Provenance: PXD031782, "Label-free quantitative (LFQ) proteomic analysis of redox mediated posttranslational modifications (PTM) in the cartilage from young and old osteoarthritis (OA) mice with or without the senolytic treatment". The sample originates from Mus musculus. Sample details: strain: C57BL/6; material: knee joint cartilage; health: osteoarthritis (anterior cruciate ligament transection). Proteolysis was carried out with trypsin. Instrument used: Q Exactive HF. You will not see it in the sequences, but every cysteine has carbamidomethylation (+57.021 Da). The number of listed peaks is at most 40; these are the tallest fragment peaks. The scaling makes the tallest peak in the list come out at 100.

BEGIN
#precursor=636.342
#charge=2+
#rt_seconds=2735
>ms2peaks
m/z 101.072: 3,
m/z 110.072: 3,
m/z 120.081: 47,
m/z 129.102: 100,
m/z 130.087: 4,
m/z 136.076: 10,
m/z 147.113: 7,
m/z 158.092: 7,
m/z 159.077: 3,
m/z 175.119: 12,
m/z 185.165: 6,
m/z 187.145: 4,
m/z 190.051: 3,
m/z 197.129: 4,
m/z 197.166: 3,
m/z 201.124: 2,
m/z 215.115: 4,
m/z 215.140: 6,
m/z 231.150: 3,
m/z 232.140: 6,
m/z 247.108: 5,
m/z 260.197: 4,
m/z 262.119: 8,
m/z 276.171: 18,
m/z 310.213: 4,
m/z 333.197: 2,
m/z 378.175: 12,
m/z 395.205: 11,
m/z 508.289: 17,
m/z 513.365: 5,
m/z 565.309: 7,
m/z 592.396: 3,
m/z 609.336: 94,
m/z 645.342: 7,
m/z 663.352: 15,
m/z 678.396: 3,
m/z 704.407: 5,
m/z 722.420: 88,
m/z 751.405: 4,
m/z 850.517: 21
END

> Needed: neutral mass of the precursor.
The m/z less the proton mass (1.00728), all multiplied by 2, is 1270.669 Da.

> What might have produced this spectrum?
[Gln->pyro-Glu]-QYFKITLYGR
Confidence in the match: 99%

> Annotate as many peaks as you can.
y5 (609.336), y6 (722.420), F immonium (120.081), y7 (850.517), int FK (276.171), y4 (508.289), b5 (663.352), y1 (175.119), y3-NH3 (378.175), y3 (395.205), Y immonium (136.076), b5-H2O (645.342), y1-NH3 (158.092), y2 (232.140), int IT (215.140), y6-H2O (704.407), a2 (247.108), int IT-CO (187.145), y2-NH3 (215.115), int IT-H2O (197.129), Q immonium (101.072)

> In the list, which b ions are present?
b5.

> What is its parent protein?
Neutrophil gelatinase-associated lipocalin (Lcn2, P11672), residues 153 to 162; number of other genes with the same peptide: 1.

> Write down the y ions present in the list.
y1, y2, y3, y4, y5, y6 and y7.